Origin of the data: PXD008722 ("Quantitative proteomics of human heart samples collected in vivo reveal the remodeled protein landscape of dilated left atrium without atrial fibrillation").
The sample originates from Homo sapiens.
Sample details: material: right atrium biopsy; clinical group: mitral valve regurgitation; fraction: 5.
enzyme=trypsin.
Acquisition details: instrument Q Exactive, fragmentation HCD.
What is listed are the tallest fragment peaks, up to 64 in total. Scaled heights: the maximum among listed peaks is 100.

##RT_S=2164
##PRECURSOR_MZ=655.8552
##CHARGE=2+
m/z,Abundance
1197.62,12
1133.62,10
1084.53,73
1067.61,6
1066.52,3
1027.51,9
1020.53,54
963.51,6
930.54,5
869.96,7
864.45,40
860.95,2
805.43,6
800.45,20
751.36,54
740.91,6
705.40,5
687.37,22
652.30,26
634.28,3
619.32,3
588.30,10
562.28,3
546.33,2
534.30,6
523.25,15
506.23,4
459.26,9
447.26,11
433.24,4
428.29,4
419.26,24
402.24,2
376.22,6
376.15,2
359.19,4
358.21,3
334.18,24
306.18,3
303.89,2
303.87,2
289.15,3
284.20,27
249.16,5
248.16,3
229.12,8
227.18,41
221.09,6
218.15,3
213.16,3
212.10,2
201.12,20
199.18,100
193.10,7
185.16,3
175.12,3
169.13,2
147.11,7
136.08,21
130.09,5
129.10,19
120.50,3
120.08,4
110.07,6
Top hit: ILGYIVEM(+15.99)QTK - 99%
PTMs: oxidation on M8
Error: +0.5 ppm
Share of listed intensity explained: 88%
Backbone bonds with an ion: 10 of 10
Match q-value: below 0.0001
Protein: Titin (TTN, Q8WZ42)
Observed mass: 1309.696 Da
Stretches of unproven order: none
Fragment annotation:
mz,ion
147.11,y1
248.16,y2
376.22,y3
523.25,y4
652.30,y5
751.36,y6
864.45,y7
1027.51,y8
1084.53,y9
1197.62,y10
227.18,b2
284.20,b3
447.26,b4
129.10,y1-H2O
130.09,y1-NH3
358.21,y3-H2O
359.19,y3-NH3
459.26,y4-CH4SO
588.30,y5-CH4SO
634.28,y5-H2O
687.37,y6-CH4SO
800.45,y7-CH4SO
963.51,y8-CH4SO
1020.53,y9-CH4SO
1066.52,y9-H2O
1133.62,y10-CH4SO
199.18,a2
419.26,a4
185.16,internal IV-CO
193.10,internal GY-CO
201.12,internal VE-CO
213.16,internal IV
221.09,internal GY
229.12,internal VE
334.18,internal LGY
376.15,internal VEM(+15.99)
433.24,internal GYIV
136.08,imm Y